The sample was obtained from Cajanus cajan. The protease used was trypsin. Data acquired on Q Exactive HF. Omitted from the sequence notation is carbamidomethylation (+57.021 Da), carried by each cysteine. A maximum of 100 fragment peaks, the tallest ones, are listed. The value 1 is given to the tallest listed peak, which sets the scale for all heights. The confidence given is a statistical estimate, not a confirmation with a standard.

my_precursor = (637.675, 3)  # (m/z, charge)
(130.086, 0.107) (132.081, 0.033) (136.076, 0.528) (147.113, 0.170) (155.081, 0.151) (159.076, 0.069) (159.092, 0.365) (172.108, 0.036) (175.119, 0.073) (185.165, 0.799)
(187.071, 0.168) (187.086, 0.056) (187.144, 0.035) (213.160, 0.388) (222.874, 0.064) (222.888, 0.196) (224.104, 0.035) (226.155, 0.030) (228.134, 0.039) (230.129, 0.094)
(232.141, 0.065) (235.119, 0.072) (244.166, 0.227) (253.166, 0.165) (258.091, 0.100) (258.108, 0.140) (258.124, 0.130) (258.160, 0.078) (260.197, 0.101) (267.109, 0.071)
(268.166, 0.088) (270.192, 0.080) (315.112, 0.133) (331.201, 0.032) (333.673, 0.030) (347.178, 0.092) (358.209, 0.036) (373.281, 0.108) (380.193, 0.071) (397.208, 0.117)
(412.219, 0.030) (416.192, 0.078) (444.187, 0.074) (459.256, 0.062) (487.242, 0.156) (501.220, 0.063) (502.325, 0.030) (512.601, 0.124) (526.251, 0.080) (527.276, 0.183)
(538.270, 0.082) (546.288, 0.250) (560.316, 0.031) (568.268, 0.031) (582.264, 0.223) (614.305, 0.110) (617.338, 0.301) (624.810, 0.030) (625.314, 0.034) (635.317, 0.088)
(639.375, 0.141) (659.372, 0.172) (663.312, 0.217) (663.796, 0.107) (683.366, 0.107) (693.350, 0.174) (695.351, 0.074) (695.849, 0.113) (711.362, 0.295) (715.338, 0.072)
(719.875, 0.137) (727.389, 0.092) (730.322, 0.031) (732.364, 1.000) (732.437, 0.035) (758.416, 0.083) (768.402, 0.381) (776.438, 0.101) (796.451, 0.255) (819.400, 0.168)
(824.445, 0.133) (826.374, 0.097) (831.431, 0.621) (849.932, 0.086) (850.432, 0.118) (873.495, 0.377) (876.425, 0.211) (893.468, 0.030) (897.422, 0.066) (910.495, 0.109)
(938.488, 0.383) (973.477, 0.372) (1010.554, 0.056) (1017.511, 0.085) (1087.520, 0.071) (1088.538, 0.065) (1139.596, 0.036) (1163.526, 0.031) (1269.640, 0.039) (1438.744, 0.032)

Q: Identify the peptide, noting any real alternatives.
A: VIYPGLEEHPHHELLK
Chance of being right: 99%

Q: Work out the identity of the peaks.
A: a2 185.165, imm. Y 136.076, b2 213.160, y13²⁺ 768.402, y7 873.495, y12-NH3²⁺ 711.362, int. PGLEEH 663.312, y1 147.113, y12²⁺ 719.875, y13³⁺ 512.601, y14²⁺ iso1 850.432, int. PGLE 397.208, int. PHHEL 614.305, y3 373.281, y1-NH3 130.086, y6 776.438, y2 260.197, int. PHHELL 727.389, int. PGL 268.166, y14²⁺ 849.932, int. PGLEE 526.251, int. HEL 380.193, int. EHPH 501.220, y8 1010.554, b3-H2O 358.209, y9 1139.596, y3²⁺ 187.144, y12 1438.744, y4 502.325
Further peaks fit a co-eluting peptide: IRPCPSINPGCISTNPK (3+, m/z 637.66): y2 244.166, b2 270.192, y4 459.256, b4 527.276, y5 546.288, y6 659.372, y7 819.400, b7 824.445, y8 876.425, b8 938.488, y9 973.477, y10 1087.520